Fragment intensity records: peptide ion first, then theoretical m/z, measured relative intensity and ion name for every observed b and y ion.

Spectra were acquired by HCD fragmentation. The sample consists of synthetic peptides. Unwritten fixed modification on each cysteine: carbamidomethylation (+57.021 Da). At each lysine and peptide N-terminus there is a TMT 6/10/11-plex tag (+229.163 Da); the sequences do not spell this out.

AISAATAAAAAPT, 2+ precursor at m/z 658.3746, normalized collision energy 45
BEGIN PEAKS
[120.066,2] y1
[217.118,100] y2
[288.155,3] y3
[301.207,31] b1
[414.291,27] b2
[501.323,33] b3
[572.361,57] b4
[643.398,62] b5
[744.445,43] b6
[815.482,24] b7
[886.520,20] b8
[957.557,5] b9
END PEAKS

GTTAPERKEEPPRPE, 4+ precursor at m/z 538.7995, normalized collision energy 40
BEGIN PEAKS
[148.060,3] y1
[245.113,67] y2
[287.192,4] b1
[298.164,5] y5++
[388.239,12] b2
[401.214,4] y3
[433.931,5] b8+++
[456.260,20] y9+++
[471.764,11] b7++
[476.945,29] b9+++
[489.287,49] b3
[498.267,12] y4
[499.274,3] y10+++
[519.959,100] b10+++
[531.625,7] y11+++
[552.310,22] b11+++
[555.304,5] y12+++
[560.324,54] b4
[584.661,18] b12+++
[588.986,4] y13+++
[595.320,99] y5
[605.835,20] y8++
[622.669,30] y14+++
[636.695,7] b13+++
[724.362,11] y6
[779.435,7] b10++
[786.419,8] b6
[796.933,8] y11++
[853.405,7] y7
[876.488,3] b12++
END PEAKS

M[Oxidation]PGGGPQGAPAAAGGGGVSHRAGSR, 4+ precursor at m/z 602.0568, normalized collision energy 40
BEGIN PEAKS
[175.119,8] y1
[319.172,3] y3
[377.206,22] b1
[385.704,1] y7++
[390.210,8] y4
[463.749,2] y9++
[469.911,4] y16+++
[520.771,6] y11++
[531.280,5] b3
[549.282,23] y12++
[584.800,25] y13++
[588.301,16] b4
[620.319,36] y14++
[645.323,76] b5
[655.837,25] y15++
[683.370,2] y6
[696.352,8] b22+++
[704.364,100] y16++
[739.882,4] y17++
[768.393,16] y18++
[770.402,2] y7
[832.422,2] y19++
[870.434,2] b7
[909.459,2] y21++
[927.456,5] b8
[966.481,2] y23++
[998.493,9] b9
[1040.534,2] y11
[1097.556,2] y12
[1168.593,2] y13
END PEAKS